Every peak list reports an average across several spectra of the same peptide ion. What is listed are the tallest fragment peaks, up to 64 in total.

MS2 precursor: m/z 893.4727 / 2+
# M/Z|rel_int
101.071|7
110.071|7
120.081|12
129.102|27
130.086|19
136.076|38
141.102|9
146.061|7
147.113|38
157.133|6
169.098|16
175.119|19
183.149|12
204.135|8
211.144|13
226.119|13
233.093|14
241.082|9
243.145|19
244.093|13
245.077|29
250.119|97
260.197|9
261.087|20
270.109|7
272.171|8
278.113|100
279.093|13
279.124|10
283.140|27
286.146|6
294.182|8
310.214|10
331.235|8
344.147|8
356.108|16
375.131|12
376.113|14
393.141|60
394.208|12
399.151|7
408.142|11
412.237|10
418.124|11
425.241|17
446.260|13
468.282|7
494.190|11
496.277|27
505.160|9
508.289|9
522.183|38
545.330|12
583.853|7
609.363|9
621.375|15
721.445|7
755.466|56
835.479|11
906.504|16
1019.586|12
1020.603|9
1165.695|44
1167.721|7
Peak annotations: 129.102 y1-H2O, 130.086 y1-NH3, 136.076 imm(Y), 141.102 internal PA-CO, 147.113 y1, 169.098 internal PA, 183.149 internal PI-CO, 211.144 internal PI, 243.145 internal NK, 245.077 internal DQ[Deamidated], 250.119 a2, 260.197 y2, 261.087 b2-NH3, 278.113 b2, 279.093 internal YD, 283.140 internal PAN, 310.214 internal PIV, 331.235 y3, 344.147 internal DQ[Deamidated]V, 375.131 b3-H2O, 376.113 b3-NH3, 393.141 b3, 408.142 internal YDQ[Deamidated], 425.241 internal PIVD, 446.260 y4, 494.190 a4, 496.277 internal PIVDA, 505.160 b4-NH3, 508.289 internal PANKP, 522.183 b4, 545.330 y5, 609.363 internal PIVDAI, 621.375 internal PANKPI, 755.466 y7, 1165.695 y11
Peptide candidates:
- NYDQ[Deamidated]VPANKPIVDAIK - 99%
Chemical formula: C80H128N20O26; Calculated monoisotopic mass: 1784.9309 Da; Intensity explained: 75%; Cleavages seen: 10 of 15; Source protein: Leu/Ile/Val-binding protein (livJ, P0AD96); Location: 274-289

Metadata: The sample material stems from Escherichia coli. Fragmented using HCD.